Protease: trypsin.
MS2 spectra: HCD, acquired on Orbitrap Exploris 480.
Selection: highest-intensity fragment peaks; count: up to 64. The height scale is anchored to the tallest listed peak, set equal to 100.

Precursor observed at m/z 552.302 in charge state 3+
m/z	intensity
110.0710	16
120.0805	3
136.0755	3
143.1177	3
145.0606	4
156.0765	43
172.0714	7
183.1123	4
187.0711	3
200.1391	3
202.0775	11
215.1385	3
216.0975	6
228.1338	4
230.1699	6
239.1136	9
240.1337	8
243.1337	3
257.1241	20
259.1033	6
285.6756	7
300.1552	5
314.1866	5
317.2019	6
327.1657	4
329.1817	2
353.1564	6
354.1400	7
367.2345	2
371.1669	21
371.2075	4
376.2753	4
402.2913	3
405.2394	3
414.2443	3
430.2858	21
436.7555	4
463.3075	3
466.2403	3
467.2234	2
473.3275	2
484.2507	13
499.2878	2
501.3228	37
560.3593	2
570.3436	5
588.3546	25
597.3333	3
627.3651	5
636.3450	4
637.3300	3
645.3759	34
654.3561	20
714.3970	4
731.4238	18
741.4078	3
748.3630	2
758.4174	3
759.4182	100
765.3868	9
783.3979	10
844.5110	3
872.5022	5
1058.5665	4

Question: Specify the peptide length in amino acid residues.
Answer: A total of 14 residues.

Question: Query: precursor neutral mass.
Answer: 1653.884 Da [(m/z − 1.00728) × 3].

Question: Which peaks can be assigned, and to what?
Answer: H immonium = 110.0710, int. SG = 145.0606, y1 = 156.0765, int. GN = 172.0714, int. EG = 187.0711, int. NI-CO = 200.1391, int. IE-CO = 215.1385, int. NT = 216.0975, int. NI = 228.1338, cleaved tag = 230.1699, y2-H2O = 239.1136, int. IE = 243.1337, y2 = 257.1241, int. SGN = 259.1033, int. IEG = 300.1552, b1 = 317.2019, int. INT = 329.1817, y3-H2O = 353.1564, y3-NH3 = 354.1400, y3 = 371.1669, a2 = 402.2913, b2 = 430.2858, y4-H2O = 466.2403, y4-NH3 = 467.2234, a3 = 473.3275, y4 = 484.2507, b3 = 501.3228, a4 = 560.3593, b4-H2O = 570.3436, b4 = 588.3546, y5 = 597.3333, b5-H2O = 627.3651, y6-H2O = 636.3450, y6-NH3 = 637.3300, b5 = 645.3759, y6 = 654.3561, a6 = 731.4238, b6-H2O = 741.4078, b6 = 759.4182, y7-H2O = 765.3868, y7 = 783.3979, a7 = 844.5110, b7 = 872.5022, b9 = 1058.5665

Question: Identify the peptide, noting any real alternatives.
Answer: (+229.16)-SLASGNIEGLINTH (99%)

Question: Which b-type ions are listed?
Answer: b1, b2, b3, b4, b5, b6, b7 and b9.

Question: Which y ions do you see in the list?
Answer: y1, y2, y3, y4, y5, y6 and y7.

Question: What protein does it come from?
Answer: cytochrome-c oxidase (ccoN, A0A411DP13, Chryseobacterium indologenes), residues 57 to 70.